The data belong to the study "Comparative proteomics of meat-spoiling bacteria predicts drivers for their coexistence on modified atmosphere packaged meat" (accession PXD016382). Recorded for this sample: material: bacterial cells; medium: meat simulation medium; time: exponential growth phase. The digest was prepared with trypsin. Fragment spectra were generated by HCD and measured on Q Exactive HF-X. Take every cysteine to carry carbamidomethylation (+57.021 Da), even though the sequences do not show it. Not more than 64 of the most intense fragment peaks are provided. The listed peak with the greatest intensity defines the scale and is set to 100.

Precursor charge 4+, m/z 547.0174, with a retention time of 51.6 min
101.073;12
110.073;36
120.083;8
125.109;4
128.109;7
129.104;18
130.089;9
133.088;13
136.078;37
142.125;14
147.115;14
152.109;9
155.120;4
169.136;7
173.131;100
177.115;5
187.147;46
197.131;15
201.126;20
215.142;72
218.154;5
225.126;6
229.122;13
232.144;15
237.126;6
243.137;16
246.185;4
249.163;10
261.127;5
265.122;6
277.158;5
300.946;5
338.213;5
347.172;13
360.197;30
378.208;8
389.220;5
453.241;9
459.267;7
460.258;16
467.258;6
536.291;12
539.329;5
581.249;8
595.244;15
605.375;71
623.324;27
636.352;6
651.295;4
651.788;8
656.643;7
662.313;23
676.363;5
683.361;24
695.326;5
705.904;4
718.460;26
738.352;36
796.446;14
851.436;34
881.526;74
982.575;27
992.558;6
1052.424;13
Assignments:
  147.115 y1 +K
  218.154 y2 +A
  389.220 y4 +GN
  536.291 y5 +F
  683.361 y6 +F
  796.446 y7 +L
  467.258 y8^2 +H
  662.313 y16^3
  201.126 b2 +TV
  656.643 b16^3
  129.104 y1-H2O
  130.089 y1-NH3
  173.131 a2
  101.073 imm(Q)
  110.073 imm(H)
  120.083 imm(F)
  136.078 imm(Y)
Candidate peptides:
1. TVNQDDREMYHLFFGNAK (prob. 99%)
Calculated monoisotopic mass: 2184.0058 Da | Explained intensity: 32% | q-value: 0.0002 | Measured neutral mass: 2184.040 Da
Probable co-eluting peptide: EILDYLDGR/2 at m/z 547.29, with y2 232.144, b2 243.137, y3 347.172, y4 460.258, y5 623.324, y6 738.352, y7 851.436